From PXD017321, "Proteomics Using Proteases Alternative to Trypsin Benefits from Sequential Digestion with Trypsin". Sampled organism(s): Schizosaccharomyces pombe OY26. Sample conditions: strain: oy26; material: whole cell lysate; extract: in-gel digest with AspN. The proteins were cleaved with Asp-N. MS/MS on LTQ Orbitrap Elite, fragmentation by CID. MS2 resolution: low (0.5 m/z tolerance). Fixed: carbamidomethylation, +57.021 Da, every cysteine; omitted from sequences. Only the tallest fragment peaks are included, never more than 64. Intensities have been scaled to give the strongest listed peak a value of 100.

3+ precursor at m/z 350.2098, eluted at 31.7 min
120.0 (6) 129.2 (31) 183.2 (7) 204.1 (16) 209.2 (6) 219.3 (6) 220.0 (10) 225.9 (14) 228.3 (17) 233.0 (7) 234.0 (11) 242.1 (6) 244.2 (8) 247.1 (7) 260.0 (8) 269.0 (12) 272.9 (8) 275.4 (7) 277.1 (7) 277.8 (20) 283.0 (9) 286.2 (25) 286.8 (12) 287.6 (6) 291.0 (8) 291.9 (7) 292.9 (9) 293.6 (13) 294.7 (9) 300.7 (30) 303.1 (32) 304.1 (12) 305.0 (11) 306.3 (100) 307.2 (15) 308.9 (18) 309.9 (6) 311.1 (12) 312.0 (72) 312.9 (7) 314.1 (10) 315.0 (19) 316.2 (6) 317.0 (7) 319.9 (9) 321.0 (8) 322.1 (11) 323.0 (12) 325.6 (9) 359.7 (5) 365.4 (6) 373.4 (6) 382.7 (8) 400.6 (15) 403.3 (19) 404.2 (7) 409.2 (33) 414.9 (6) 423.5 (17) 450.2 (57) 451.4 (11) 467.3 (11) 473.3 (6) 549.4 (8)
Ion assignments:
* 204.1 = y2 +KG
* 303.1 = y3 +V
* 450.2 = y4 +F
* 549.4 = y5 +V
* 275.4 = y5 2+
* 403.3 = y7 2+ +KQ
* 467.3 = y8 2+ +K
* 312.0 = y8 3+
* 244.2 = b2 +DK
* 300.7 = b5 2+ +KQV
* 423.5 = b7 2+ +FV
* 225.9 = y4 2+ or b2-H2O
* 120.0 = imm F
* 451.4 = y4 M+1
Suggested sequence: DKKQVFVKG - 99%
PTMs: none; Elemental formula: C48H81N13O13; Mass error: -0.1 ppm; Explained intensity: 33%; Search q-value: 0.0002; Organism: Schizosaccharomyces pombe; Measured neutral mass: 1047.608 Da; Order not fixed by the main ion series: K3-Q4, K8-G9